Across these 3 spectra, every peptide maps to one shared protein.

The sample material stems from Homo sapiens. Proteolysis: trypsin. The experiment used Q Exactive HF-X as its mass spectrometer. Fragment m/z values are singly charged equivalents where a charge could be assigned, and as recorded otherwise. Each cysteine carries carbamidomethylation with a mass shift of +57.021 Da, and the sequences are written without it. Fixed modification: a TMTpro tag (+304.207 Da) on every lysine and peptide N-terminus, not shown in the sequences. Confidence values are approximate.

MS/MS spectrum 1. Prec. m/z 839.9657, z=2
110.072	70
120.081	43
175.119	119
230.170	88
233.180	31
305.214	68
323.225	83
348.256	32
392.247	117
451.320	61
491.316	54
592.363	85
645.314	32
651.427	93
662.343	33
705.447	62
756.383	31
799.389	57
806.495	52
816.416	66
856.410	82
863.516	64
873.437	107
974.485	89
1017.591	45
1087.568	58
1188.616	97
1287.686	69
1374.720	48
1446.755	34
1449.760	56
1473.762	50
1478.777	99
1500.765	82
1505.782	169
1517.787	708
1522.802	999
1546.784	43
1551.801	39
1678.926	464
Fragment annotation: y1 175.119, y5 662.343, y7 816.416, y8 873.437, y9 974.485, y10 1087.568, y11 1188.616, y12 1287.686, b1 392.247, b2 491.316, b3 592.363, b4 705.447, b5 806.495, b6 863.516, b8 1017.591, y5-NH3 645.314, y7-NH3 799.389, y8-NH3 856.410, prec 1678.926, imm F 120.081, intact tag 305.214
Putative peptide: SVTLTGPGPWGFR
Confidence: 0.99
Alternatives: none

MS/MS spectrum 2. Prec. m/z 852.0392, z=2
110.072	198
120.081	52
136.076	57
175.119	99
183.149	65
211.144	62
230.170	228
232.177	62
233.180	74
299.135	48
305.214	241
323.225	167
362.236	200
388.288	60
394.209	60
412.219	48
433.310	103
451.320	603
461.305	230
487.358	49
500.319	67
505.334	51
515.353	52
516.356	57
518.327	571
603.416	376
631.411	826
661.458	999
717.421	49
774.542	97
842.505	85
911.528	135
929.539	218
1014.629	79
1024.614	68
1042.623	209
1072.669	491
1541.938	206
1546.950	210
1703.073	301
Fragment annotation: y1 451.320, y3 661.458, y4 774.542, y8 1072.669, b1 362.236, b2 461.305, b3 518.327, b4 631.411, b7 842.505, b8 929.539, b9 1042.623, b3-H2O 500.319, b8-H2O 911.528, b9-H2O 1024.614, a2 433.310, a4 603.416, a9 1014.629, prec 1703.073, int. LP-CO 183.149, int. LP 211.144, int. PGGS 299.135, int. PGGSL 412.219, intact tag 305.214
Putative peptide: GVGLPGGSLPIK
Confidence: 0.99
Alternatives: none

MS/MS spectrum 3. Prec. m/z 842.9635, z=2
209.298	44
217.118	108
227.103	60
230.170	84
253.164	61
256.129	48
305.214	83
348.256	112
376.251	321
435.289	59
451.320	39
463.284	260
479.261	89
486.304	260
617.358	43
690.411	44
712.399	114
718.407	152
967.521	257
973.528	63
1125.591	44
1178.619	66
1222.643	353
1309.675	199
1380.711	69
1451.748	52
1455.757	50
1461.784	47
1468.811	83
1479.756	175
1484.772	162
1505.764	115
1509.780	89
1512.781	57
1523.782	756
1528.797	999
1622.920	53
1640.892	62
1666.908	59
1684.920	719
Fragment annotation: y2 217.118, y4 486.304, y6 712.399, y9 967.521, y11 1125.591, y12 1222.643, y13 1309.675, b1 376.251, b2 463.284, b4 617.358, b5 718.407, b8 973.528, b12 1468.811, a1 348.256, a2 435.289, a5 690.411, prec 1684.920, int. PGT 256.129, intact tag 305.214
Putative peptide: ASPGTPGTPELRPT
Confidence: 0.99
Alternatives: none

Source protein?
LIM domain-binding protein 3 (LDB3, O75112).

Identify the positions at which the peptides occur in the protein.
SVTLTGPGPWGFR (4-16), ASPGTPGTPELRPT (128-141), GVGLPGGSLPIK (224-235).

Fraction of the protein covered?
They cover 5% of the protein, 39 of its 727 residues.